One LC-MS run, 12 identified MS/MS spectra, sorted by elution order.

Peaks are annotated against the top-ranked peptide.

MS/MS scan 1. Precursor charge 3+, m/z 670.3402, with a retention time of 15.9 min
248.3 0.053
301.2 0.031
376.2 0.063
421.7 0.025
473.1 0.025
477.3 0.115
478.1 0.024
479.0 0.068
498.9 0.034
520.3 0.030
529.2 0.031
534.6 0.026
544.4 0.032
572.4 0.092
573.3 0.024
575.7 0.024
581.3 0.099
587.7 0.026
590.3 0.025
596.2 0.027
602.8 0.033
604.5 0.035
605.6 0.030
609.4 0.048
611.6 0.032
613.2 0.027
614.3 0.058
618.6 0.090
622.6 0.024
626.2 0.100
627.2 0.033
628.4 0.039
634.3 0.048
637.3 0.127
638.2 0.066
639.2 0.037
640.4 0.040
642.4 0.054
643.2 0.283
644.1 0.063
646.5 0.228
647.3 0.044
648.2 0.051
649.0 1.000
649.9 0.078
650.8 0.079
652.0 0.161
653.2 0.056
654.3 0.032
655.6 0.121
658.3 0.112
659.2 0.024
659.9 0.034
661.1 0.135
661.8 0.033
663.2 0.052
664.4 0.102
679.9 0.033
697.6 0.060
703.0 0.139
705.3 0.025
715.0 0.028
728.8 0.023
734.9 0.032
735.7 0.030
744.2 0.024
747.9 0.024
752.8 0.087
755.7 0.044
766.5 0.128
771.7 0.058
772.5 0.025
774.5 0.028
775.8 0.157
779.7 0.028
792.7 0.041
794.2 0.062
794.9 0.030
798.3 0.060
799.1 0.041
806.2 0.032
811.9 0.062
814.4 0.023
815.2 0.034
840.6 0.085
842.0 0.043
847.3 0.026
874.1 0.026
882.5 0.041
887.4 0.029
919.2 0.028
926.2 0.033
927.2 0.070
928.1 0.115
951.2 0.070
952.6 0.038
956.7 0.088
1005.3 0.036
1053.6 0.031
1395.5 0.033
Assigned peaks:
376.2,y1+
477.3,y2+
614.3,y3+
956.7,y5+
602.8,y7++
659.9,y8++
840.6,y11++
952.6,b6+
1053.6,b7+
1395.5,b9+
664.4,prec-H2O+++
Match: (tmt)-VM(ox)SQNFTNC(nem)HTK(tmt) - very likely
Theoretical neutral mass: 2007.9912 Da
Backbone bonds with an ion: 8 of 11
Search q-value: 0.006

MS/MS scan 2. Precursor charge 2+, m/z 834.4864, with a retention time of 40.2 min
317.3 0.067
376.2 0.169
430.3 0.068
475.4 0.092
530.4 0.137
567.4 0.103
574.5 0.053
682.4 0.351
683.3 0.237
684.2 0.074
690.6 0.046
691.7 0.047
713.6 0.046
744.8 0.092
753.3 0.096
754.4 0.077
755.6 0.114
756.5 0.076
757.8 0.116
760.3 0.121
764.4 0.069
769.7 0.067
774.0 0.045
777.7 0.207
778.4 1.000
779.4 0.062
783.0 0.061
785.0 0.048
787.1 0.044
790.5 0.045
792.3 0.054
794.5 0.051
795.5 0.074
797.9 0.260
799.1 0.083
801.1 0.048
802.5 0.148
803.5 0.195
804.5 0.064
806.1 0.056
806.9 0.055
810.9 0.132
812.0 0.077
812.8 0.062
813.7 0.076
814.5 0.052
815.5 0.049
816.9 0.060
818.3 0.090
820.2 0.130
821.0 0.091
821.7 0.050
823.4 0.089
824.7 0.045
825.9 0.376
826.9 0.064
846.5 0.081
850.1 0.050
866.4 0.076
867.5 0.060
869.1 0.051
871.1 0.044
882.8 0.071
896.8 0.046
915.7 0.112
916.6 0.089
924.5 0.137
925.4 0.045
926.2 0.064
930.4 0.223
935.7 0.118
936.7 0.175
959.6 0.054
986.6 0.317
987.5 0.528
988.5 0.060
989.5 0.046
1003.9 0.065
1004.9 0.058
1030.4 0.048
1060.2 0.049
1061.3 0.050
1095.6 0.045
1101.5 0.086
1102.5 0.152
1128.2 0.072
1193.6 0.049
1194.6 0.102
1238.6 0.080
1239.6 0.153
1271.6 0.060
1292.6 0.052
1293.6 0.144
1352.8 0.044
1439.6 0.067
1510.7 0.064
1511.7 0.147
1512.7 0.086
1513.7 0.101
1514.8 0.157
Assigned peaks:
376.2,y1+
475.4,y2+
574.5,y3+
802.5,y4+
915.7,y5+
986.6,y6+
1101.5,y7+
1238.6,y8+
317.3,b1+
430.3,b2+
567.4,b3+
682.4,b4+
753.3,b5+
866.4,b6+
1193.6,b8+
1292.6,b9+
825.9,prec-H2O++
Match: (tmt)-SLHDALC(nem)VVK(tmt) - near certain
Theoretical neutral mass: 1666.9482 Da
Backbone bonds with an ion: 9 of 9
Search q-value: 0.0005

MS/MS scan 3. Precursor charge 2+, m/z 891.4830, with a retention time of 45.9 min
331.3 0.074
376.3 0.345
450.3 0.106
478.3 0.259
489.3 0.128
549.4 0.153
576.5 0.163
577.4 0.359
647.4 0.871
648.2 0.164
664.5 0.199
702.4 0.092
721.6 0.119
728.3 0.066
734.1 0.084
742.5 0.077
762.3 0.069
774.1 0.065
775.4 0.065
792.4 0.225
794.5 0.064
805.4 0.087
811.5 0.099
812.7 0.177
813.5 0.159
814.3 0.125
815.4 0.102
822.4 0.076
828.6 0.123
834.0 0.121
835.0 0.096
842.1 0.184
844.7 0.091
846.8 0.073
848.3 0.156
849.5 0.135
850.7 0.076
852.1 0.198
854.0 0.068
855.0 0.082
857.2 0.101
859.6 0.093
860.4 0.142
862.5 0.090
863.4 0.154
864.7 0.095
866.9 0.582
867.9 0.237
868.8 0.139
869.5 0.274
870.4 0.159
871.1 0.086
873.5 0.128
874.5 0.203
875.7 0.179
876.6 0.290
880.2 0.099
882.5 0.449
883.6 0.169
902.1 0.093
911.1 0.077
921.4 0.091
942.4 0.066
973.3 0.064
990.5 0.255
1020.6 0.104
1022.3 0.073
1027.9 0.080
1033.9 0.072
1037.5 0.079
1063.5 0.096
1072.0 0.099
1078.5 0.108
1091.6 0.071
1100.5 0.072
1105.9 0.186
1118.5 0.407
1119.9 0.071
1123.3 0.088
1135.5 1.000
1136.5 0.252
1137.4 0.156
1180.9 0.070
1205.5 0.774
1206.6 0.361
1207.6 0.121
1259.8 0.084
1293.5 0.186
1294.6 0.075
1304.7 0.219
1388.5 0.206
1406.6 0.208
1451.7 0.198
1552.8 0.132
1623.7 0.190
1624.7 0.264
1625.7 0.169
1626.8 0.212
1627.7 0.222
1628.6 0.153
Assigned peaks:
376.3,y1+
489.3,y2+
576.5,y3+
647.4,y4+
990.5,y6+
1118.5,y8+
1205.5,y9+
1304.7,y10+
1451.7,y11+
331.3,b1+
478.3,b2+
577.4,b3+
664.5,b4+
792.4,b6+
1020.6,b7+
1135.5,b8+
1293.5,b10+
1406.6,b11+
1100.5,y8-H2O+
450.3,a2+
549.4,a3+
882.5,prec-H2O++
1136.5,b8+ isotope
1294.6,b10+ isotope
Match: (tmt)-TFVSGAC(nem)DASIK(tmt) - near certain
Theoretical neutral mass: 1780.9435 Da
Backbone bonds with an ion: 10 of 11
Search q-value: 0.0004

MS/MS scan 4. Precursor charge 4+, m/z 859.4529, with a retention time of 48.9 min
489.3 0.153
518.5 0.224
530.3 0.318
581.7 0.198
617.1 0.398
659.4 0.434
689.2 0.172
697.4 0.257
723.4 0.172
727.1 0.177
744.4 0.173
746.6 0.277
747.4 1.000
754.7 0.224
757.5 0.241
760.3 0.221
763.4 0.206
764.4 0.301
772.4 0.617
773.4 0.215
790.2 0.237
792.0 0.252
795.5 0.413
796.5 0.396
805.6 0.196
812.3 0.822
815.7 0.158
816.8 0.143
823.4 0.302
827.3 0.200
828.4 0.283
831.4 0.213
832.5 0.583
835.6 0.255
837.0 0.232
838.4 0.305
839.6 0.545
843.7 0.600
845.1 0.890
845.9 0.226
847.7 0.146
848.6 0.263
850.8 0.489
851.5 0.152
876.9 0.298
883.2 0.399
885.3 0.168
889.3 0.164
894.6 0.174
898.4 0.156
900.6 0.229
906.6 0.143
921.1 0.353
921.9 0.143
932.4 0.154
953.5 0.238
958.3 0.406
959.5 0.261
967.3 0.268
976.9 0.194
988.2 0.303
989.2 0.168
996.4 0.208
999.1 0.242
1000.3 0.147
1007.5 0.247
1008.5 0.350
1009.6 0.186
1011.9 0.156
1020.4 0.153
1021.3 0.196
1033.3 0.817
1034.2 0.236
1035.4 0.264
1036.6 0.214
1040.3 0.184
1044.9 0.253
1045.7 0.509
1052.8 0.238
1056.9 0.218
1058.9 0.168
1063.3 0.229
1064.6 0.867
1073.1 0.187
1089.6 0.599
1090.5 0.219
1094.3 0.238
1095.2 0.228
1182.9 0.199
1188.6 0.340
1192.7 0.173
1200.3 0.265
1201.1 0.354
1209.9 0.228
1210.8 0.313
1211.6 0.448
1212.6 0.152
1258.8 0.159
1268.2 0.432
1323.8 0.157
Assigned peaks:
763.4,y7+
1035.4,y10+
812.3,y13++
1033.3,y16++
1089.6,y17++
1182.9,y19++
1268.2,y21++
659.4,b4+
772.4,b5+
900.6,b6+
773.4,b5+ isotope
1036.6,y10+ isotope
Match: (tmt)-SQTLIQNGGEIDC(nem)VDK(tmt)DGNTPLHVAAR - near certain
Theoretical neutral mass: 3433.7666 Da
Backbone bonds with an ion: 9 of 26
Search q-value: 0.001

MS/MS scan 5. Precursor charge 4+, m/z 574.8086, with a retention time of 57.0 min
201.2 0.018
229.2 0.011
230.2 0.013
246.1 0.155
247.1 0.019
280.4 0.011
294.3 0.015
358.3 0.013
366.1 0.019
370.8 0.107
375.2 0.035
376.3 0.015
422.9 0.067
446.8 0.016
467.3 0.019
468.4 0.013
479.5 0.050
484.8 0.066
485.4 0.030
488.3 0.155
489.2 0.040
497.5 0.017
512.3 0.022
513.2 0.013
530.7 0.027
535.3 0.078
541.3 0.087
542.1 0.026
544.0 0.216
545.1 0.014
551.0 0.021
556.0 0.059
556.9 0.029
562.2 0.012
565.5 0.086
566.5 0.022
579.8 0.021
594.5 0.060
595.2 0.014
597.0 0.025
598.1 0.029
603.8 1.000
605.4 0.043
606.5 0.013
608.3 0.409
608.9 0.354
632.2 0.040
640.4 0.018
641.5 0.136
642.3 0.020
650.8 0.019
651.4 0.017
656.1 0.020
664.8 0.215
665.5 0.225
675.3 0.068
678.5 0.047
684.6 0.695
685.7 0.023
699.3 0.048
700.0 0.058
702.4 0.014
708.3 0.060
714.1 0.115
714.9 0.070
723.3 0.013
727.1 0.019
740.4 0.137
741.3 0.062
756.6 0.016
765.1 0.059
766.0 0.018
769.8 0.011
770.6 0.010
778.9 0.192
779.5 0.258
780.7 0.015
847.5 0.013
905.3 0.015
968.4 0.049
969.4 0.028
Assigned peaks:
246.1,y2+
375.2,y3+
488.3,y4+
740.4,y6+
370.8,y6++
968.4,y7+
484.8,y7++
541.3,y8++
422.9,b3++
544.0,b5++
608.3,b6++
664.8,b7++
778.9,b8++
565.5,b9+++
603.8,b10+++
641.5,b11+++
684.6,b12+++
489.2,y4+ isotope
741.3,y6+ isotope
969.4,y7+ isotope
Match: (tmt)-K(tmt)QELEEIC(nem)HDLEAR - near certain
Theoretical neutral mass: 2295.1935 Da
Backbone bonds with an ion: 9 of 13
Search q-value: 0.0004

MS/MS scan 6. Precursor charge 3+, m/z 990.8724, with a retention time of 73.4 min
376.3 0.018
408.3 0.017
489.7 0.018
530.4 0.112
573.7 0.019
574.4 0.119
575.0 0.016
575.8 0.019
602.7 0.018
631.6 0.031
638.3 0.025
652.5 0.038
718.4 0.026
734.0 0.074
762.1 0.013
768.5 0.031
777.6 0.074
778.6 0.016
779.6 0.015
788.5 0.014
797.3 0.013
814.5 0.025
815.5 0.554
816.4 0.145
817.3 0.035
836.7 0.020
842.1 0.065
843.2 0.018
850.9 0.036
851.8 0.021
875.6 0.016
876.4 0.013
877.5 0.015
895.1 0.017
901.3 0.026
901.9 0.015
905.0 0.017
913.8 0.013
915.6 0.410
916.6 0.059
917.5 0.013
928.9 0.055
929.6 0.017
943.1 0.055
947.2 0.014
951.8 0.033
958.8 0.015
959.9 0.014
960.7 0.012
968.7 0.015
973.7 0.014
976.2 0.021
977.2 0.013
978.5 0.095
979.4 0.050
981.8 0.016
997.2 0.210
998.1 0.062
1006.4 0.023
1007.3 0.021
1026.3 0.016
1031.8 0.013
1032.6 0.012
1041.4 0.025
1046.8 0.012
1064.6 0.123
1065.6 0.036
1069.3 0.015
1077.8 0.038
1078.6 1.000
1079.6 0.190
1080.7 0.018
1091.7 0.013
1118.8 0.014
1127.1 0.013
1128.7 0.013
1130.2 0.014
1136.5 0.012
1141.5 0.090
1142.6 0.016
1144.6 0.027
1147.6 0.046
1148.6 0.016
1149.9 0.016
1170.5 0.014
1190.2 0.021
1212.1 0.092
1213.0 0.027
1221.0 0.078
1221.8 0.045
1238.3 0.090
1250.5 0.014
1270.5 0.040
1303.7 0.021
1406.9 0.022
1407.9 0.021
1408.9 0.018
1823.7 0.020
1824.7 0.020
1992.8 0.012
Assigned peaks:
530.4,y3+
718.4,y5+
815.5,y6+
978.5,y7+
1141.5,y8+
1270.5,y9+
1147.6,b6+
574.4,b6++
1303.7,b8+
652.5,b8++
734.0,b9++
777.6,b10++
850.9,b11++
915.6,b12++
997.2,b13++
1078.6,b14++
1221.0,b17++
768.5,b10-H2O++
842.1,b11-H2O++
1212.1,b17-H2O++
816.4,y6+ isotope
979.4,y7+ isotope
1142.6,y8+ isotope
1148.6,b6+ isotope
Match: (tmt)-QK(tmt)GFLDGVYSFEYYPSTPGK(tmt) - near certain
Theoretical neutral mass: 2969.5783 Da
Backbone bonds with an ion: 10 of 19
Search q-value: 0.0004

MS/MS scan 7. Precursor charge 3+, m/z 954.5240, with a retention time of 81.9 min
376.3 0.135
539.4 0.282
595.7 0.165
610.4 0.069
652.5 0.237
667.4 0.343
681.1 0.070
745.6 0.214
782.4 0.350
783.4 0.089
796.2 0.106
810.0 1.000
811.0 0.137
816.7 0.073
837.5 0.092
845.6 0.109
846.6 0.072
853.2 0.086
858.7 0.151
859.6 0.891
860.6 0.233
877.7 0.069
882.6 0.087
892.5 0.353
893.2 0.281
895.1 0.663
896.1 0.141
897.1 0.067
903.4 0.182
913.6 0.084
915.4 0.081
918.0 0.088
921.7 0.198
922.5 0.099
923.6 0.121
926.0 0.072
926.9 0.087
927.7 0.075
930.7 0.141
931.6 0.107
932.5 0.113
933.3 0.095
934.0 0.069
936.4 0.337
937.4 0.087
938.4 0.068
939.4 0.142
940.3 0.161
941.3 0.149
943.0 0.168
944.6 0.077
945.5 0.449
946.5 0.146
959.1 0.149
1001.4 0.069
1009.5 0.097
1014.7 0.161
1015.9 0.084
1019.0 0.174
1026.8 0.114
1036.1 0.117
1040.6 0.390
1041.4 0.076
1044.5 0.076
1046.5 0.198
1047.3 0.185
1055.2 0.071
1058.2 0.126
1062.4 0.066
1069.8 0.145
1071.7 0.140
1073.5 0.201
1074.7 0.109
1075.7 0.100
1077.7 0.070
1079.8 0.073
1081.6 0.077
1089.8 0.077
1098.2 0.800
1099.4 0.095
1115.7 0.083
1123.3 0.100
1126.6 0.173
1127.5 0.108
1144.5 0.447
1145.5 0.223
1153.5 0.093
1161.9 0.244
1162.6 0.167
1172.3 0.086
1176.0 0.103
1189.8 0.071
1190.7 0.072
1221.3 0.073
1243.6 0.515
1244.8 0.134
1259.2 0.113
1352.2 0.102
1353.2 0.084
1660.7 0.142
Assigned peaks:
376.3,y1+
610.4,y3+
667.4,y4+
782.4,y5+
945.5,y6+
1073.5,y7+
1144.5,y8+
1259.2,y18++
930.7,b4+
1077.7,b5+
1190.7,b6+
652.5,b7++
681.1,b8++
745.6,b9++
810.0,b10++
859.6,b11++
895.1,b12++
959.1,b13++
1040.6,b14++
1098.2,b15++
1162.6,b17++
539.4,y2+ or b5++
1126.6,b16++ or y8-H2O+
1243.6,y9+ or b18++
783.4,y5+ isotope
931.6,b4+ isotope
946.5,y6+ isotope
1074.7,y7+ isotope
1145.5,y8+ isotope
Match: (tmt)-DEK(tmt)VFLLGEEVAQYDGAYK(tmt) - near certain
Theoretical neutral mass: 2860.5467 Da
Backbone bonds with an ion: 16 of 18
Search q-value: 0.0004

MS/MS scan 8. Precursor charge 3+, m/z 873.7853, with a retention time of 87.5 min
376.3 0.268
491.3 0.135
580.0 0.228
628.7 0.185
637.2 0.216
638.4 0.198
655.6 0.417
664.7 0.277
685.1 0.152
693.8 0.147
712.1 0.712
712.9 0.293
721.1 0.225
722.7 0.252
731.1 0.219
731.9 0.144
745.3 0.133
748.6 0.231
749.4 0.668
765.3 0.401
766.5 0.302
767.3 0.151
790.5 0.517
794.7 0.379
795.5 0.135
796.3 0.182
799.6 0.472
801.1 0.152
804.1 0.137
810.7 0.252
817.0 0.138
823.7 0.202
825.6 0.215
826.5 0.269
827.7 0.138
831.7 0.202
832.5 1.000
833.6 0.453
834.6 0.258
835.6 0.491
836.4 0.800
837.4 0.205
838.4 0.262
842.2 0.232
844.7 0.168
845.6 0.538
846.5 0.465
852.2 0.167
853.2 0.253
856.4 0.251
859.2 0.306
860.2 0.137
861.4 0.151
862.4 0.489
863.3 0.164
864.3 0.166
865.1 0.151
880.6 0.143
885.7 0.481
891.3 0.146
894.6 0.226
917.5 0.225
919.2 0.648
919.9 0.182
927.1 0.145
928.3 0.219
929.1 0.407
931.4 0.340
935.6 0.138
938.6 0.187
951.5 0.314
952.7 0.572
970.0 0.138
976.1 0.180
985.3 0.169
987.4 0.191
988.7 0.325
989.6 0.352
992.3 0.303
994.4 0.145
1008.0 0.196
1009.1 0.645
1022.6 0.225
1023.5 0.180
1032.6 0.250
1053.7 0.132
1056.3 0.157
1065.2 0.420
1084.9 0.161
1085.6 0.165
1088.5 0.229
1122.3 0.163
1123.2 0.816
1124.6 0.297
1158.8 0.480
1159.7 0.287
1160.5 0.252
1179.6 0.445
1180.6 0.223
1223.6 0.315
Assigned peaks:
637.2,y4+
765.3,y5+
864.3,y6+
951.5,y7+
1022.6,y8+
862.4,y14++
795.5,b5+
580.0,b8++
685.1,b10++
749.4,b11++
799.6,b12++
992.3,b16++
1158.8,b18++
1223.6,b19++
1023.5,y8+ isotope
Match: (tmt)-HLMALTM(ox)DPLQTASVQWFER - very likely; (tmt)-HLM(ox)ALTMDPLQTASVQWFER - long shot
The fragments leave the site open.
Theoretical neutral mass: 2618.3188 Da
Backbone bonds with an ion: 12 of 19
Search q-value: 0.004

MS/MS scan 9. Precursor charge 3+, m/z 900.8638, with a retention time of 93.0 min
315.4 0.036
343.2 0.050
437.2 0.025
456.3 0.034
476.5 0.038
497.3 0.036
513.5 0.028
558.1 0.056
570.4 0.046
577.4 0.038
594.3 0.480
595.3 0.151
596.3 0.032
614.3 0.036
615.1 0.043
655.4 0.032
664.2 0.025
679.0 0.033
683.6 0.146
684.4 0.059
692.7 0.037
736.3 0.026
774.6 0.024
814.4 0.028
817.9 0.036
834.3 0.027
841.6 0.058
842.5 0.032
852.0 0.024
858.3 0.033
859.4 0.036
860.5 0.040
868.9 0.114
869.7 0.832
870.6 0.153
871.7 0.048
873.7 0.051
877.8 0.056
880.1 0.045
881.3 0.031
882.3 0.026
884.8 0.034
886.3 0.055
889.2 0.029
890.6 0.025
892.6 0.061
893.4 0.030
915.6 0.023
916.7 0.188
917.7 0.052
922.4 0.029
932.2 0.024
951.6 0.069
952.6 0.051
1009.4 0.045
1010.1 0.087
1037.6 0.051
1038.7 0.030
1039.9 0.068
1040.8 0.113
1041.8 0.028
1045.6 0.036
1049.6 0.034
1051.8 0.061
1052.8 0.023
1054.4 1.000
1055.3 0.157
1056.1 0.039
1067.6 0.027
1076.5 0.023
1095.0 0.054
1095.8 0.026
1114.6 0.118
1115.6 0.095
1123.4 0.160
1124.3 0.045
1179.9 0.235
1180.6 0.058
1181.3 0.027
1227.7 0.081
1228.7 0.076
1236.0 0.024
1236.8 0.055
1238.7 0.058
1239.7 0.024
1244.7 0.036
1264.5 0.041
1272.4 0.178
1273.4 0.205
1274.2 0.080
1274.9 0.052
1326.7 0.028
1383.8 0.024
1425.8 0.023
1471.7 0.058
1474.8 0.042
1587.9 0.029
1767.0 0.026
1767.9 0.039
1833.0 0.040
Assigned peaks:
497.3,y4+
594.3,y5+
951.6,y6+
1114.6,y7+
1227.7,y8+
1326.7,y9+
1383.8,y10+
916.7,y14++
1123.4,y18++
1179.9,y19++
343.2,b1+
456.3,b2+
513.5,b3+
570.4,b4+
683.6,b5+
869.7,b6+
1067.6,b8+
1054.4,b15++
1049.6,b8-H2O+
595.3,y5+ isotope
684.4,b5+ isotope
870.6,b6+ isotope
952.6,y6+ isotope
1115.6,y7+ isotope
1228.7,y8+ isotope
Match: (tmt)-ILGGLWPTYSGVLYK(tmt)PPPQR - near certain
Theoretical neutral mass: 2699.5569 Da
Backbone bonds with an ion: 14 of 19
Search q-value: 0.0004

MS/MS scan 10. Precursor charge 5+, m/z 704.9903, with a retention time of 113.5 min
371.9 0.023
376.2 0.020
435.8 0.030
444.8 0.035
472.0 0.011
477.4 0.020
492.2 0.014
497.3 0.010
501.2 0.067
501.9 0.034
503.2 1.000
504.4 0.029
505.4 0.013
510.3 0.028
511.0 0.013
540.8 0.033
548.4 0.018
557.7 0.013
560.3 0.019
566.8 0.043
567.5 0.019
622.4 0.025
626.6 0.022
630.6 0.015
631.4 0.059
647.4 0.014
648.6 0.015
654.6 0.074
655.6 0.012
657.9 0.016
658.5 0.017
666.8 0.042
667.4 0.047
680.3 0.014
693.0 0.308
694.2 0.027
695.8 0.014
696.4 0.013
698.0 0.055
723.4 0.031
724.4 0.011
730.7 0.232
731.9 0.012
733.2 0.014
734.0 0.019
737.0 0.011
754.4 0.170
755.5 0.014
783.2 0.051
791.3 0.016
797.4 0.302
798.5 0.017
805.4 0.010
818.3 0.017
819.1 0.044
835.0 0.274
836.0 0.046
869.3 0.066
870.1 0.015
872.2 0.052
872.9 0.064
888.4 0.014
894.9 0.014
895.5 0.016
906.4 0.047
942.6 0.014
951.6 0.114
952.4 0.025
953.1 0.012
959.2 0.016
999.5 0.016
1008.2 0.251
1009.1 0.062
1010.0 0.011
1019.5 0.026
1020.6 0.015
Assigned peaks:
693.0,y15+++
730.7,y16+++
797.4,y18+++
835.0,y19+++
1019.5,b9+
951.6,b16++
1008.2,b17++
754.4,y17+++ or y11++
1020.6,b9+ isotope
Match: (tmt)-DGSASGTTLLEALDC(nem)ILPPTRPTDK(tmt)PLR - very likely
Theoretical neutral mass: 3519.9013 Da
Backbone bonds with an ion: 6 of 27
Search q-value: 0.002

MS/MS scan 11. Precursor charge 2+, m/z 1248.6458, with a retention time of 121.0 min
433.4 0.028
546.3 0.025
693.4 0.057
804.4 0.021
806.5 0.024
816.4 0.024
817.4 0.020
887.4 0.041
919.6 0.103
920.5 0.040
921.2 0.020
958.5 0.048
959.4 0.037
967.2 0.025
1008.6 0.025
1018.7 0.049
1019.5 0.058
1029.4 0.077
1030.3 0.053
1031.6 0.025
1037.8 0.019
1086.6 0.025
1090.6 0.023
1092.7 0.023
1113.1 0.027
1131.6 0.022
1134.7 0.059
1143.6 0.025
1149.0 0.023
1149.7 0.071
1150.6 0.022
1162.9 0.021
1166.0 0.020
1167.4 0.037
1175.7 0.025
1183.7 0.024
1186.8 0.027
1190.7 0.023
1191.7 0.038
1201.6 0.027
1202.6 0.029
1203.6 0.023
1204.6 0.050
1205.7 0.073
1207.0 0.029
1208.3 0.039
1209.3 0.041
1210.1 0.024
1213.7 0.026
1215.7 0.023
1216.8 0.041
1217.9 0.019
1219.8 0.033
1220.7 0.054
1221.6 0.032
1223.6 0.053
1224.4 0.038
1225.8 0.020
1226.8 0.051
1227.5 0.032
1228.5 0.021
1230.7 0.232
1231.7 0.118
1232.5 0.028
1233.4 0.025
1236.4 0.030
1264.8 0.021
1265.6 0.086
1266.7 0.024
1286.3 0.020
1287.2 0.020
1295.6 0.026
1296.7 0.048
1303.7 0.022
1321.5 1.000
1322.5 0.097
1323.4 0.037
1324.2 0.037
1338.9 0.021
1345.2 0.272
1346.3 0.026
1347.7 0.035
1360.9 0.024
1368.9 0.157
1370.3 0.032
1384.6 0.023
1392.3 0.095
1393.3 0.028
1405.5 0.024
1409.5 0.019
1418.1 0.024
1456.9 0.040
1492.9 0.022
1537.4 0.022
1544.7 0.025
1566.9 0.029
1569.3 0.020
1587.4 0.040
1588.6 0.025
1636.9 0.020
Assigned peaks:
1008.6,y7+
958.5,b6+
1190.7,y9-H2O+
1191.7,y9-NH3+
Match: (tmt)-ANC(nem)IDSTASAEAVFASEVK(tmt) - very likely
Theoretical neutral mass: 2495.2620 Da
Backbone bonds with an ion: 2 of 18
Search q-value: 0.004

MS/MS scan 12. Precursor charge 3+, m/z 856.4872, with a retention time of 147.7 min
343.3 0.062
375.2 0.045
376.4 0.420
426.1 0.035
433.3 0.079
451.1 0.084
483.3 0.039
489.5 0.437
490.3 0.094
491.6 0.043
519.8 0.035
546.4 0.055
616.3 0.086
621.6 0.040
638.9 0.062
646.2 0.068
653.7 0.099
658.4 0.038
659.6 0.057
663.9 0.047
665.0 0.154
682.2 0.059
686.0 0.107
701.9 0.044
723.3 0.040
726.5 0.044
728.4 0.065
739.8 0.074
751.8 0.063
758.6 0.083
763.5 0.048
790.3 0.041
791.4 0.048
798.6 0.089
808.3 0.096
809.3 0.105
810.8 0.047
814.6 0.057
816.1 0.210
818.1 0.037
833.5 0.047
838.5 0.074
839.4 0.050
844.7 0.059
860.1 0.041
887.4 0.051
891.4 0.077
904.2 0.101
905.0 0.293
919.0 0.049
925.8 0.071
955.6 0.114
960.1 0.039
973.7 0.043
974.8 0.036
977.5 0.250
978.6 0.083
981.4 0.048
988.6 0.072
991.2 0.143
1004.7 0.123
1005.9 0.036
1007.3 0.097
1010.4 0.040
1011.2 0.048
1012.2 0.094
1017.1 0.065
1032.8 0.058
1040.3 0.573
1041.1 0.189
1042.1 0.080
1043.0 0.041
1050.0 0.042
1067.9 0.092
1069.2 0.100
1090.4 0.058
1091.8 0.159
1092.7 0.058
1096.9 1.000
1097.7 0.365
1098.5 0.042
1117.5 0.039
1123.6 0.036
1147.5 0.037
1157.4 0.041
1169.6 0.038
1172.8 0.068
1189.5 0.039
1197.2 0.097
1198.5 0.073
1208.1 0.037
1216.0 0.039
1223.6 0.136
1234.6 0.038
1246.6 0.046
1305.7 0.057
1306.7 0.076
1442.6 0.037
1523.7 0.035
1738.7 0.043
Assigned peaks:
376.4,y1+
489.5,y2+
343.3,b1+
1091.8,b9+
546.4,b9++
1305.7,b11+
653.7,b11++
1040.3,b17++
1096.9,b18++
814.6,y5-H2O+
816.1,b13-H2O++
490.3,y2+ isotope
1092.7,b9+ isotope
Match: (tmt)-LPVVIGGLLDVDC(nem)SEDVIK(tmt) - very likely
Theoretical neutral mass: 2566.4334 Da
Backbone bonds with an ion: 5 of 18
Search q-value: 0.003

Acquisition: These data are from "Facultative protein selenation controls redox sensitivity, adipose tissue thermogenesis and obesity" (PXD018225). Organism(s): Mus musculus. The proteins had been digested by trypsin. Setup: LTQ Orbitrap Velos, CID. Fragment m/z values are accurate only to about 0.5.